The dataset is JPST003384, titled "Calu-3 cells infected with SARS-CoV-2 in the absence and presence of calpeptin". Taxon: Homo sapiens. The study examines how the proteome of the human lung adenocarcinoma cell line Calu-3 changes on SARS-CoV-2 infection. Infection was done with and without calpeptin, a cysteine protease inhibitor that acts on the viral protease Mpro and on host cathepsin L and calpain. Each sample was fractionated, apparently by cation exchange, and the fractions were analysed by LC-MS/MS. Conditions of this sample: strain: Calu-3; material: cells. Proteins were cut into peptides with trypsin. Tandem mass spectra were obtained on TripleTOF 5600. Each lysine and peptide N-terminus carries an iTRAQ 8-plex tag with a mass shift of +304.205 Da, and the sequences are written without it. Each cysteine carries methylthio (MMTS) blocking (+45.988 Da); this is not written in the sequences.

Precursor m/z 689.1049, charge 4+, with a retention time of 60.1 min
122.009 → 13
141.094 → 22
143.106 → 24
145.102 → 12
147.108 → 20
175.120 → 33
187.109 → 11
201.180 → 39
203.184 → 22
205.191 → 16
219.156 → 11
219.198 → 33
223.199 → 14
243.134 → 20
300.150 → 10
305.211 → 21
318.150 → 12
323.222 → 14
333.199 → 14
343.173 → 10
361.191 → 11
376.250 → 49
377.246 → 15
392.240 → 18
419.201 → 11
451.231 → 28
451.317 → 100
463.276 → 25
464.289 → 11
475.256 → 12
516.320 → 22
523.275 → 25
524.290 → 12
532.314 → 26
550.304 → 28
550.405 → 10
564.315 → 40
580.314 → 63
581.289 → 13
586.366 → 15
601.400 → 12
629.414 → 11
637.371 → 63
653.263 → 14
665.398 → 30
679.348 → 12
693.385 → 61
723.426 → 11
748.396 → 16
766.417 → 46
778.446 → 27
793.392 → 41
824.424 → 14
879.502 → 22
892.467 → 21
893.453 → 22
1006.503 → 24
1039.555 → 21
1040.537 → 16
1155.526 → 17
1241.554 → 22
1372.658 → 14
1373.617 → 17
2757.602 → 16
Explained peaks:
* 305.21 = tag ion
* 392.24 = b1+
* 451.32 = y1+
* 463.28 = b2+
* 524.29 = y7-H2O++
* 550.30 = b3+
* 637.37 = y3+
* 748.40 = y4-H2O+
* 766.42 = y4+
* 879.50 = y5+
* 892.47 = b6+
* 1006.50 = b8+
* 1155.53 = b9+
Leading candidate: SASLDNGGCALTTFSVLEGEK
Probability: 99%
PTMs: only the fixed ones
Formula: C103[13C]14H193N29[15N]2O40S2
Intensity explained: 28%
Bond coverage: 10 of 20
Neutral mass: 2752.390 Da
Residues the ladder does not order: L4-N6, A10-V16, G19-E20